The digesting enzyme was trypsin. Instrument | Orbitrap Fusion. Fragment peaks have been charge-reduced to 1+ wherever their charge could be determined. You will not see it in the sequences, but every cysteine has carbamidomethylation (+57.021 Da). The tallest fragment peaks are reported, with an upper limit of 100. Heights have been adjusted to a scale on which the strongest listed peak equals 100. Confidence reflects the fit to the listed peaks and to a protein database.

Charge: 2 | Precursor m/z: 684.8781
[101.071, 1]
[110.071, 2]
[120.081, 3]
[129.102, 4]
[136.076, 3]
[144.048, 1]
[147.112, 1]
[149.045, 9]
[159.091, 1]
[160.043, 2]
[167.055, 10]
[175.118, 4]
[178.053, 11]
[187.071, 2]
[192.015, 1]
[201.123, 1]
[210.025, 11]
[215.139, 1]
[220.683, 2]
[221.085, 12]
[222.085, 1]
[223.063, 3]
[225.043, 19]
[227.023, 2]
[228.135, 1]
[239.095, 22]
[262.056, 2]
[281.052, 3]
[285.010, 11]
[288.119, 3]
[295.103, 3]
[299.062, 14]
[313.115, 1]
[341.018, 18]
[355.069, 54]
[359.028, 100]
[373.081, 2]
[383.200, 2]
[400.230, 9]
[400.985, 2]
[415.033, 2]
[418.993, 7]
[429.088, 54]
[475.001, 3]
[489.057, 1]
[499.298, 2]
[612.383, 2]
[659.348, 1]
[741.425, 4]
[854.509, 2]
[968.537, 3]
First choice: GETLNLELVPQR - 0.90
Calculated mass: 1367.7409 Da
Error: +0.6 ppm
Backbone bonds with an ion: 8 of 11
Ions assigned: 101.07 = imm Q, 175.12 = y1, 187.07 = b2, 288.12 = b3, 383.20 = y3-NH3, 400.23 = y3, 499.30 = y4, 612.38 = y5, 741.43 = y6, 854.51 = y7